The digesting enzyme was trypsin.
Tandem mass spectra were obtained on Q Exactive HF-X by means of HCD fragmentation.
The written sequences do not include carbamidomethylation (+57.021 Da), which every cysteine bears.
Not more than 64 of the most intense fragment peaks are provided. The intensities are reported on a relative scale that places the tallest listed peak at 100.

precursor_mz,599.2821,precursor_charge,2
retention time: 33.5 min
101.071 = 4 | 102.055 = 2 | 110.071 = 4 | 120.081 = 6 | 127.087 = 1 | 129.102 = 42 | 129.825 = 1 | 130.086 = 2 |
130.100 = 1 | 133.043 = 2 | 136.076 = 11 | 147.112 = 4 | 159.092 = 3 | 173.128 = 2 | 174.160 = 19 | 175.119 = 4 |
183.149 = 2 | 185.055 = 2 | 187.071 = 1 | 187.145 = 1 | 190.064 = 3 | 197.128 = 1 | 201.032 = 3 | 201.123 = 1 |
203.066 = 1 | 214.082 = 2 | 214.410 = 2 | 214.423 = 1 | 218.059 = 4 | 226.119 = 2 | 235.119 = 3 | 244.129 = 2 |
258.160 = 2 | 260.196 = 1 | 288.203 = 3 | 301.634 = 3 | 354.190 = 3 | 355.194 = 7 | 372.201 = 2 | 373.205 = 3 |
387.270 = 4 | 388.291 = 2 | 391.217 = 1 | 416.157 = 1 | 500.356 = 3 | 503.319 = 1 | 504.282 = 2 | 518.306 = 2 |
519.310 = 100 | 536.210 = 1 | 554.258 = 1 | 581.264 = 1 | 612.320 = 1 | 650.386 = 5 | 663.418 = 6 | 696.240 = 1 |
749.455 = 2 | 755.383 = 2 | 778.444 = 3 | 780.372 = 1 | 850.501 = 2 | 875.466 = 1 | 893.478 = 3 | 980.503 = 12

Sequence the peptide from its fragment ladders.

Taking the precursor at m/z 599.2821 with its charge of 2+, we get a neutral mass of 1196.550 Da.

The y ladder begins at 19.018 (water plus a proton) and is read from the C-terminus:
y1 175.119: +156.101 = R
y2 288.203: +113.084 = L/I
y3 387.270: +99.067 = V
y4 500.356: +113.086 = L/I
y5 663.418: +163.062 = Y
y6 778.444: +115.026 = D
y7 893.478: +115.034 = D
y8 980.503: +87.025 = S
Intact peptide (MH+) less the final y ion: 217.05 = a gap (could be C(+57.02) + G, in either order)

What the steps support is [gap 217.05]SDDYLVLR; they leave the rest open. Any L could be I.

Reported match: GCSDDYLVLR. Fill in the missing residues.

Gap 217.05 -> GC(+57.02) (217.052)
Peptide mass: 1196.550 Da (calculated).

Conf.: 99%
Fragment ions: 133.043 (imm. C(cam)), 136.076 (imm. Y), 175.119 (y1), 190.064 (a2), 218.059 (b2), 288.203 (y2), 387.270 (y3), 500.356 (y4), 663.418 (y5), 778.444 (y6), 875.466 (y7-H2O), 893.478 (y7), 980.503 (y8)